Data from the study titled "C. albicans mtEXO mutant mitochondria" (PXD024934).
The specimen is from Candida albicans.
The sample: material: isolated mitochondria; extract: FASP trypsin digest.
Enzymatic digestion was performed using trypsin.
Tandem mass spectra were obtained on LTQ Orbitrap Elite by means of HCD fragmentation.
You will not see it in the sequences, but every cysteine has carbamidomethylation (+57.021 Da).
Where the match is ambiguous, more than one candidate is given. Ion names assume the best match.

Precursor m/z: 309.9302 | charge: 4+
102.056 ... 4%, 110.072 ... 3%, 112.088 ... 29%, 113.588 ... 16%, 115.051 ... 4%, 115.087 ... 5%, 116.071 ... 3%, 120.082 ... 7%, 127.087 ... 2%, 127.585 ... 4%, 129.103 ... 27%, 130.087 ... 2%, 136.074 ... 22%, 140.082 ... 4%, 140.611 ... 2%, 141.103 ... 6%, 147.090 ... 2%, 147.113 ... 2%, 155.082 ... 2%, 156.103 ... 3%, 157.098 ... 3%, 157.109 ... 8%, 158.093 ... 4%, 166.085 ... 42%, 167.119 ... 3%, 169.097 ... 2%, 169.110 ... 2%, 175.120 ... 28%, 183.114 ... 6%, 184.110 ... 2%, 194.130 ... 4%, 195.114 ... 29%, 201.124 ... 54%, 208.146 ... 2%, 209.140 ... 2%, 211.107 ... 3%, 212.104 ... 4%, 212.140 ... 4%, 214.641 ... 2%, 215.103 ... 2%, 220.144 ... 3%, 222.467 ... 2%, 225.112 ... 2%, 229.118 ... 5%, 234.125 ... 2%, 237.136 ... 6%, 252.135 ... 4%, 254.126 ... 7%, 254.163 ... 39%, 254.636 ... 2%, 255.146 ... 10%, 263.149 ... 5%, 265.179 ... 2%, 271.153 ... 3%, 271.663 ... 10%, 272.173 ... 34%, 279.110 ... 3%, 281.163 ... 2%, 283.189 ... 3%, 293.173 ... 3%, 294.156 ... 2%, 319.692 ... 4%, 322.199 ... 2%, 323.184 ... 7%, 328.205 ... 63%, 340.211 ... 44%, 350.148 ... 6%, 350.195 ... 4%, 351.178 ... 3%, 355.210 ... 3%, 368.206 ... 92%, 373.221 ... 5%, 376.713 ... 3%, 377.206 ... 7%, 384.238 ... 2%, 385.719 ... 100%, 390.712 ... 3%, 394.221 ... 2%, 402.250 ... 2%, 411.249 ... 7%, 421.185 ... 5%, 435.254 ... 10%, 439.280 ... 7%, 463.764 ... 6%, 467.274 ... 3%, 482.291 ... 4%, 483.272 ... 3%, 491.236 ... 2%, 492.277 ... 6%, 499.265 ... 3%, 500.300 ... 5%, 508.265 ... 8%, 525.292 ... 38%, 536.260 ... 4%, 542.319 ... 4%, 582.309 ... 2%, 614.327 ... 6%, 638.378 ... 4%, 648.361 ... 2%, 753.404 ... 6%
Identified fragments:
ion	m/z
imm R-NH3	112.088
internal-GG	115.051
internal-PG-CO	127.087
b2++	127.585
internal-GV-CO	129.103
b3-H2O++	147.090
internal-PG	155.082
internal-GV	157.098
y1-H2O	157.109
y1-NH3	158.093
y1	175.120
internal-DL-CO	201.124
internal-PGG	212.104
y3++	214.641
internal-VD	215.103
internal-DL	229.118
b2-NH3	237.136
b2	254.163
y2-NH3	255.146
y4-NH3++	263.149
internal-NR	271.153
y4++	271.663
y2	272.173
a3	283.189
b3-H2O	293.173
b3-NH3	294.156
y5-NH3++	319.692
y5++	328.205
a4	340.211
b4-H2O	350.195
b4-NH3	351.178
b4	368.206
y6-H2O++	376.713
y6-NH3++	377.206
internal-LNR	384.238
y6++	385.719
y3-NH3	411.249
y7++	435.254
a5	439.280
y8++	463.764
b5	467.274
b9++	483.272
y9++	492.277
internal-DLNR	499.265
y4-NH3	525.292
y4	542.319
y5-NH3	638.378
y6-NH3	753.404
Peptide: RPGGVDLNRPR 99%
PTMs: none
Intensity explained: 72%
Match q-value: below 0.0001
Protein match: Rab family GTPase (YPT52, A0A1D8PFT9)
Residues: 201-211
Organism: Candida albicans
Residues whose order the peaks leave open: R1-P2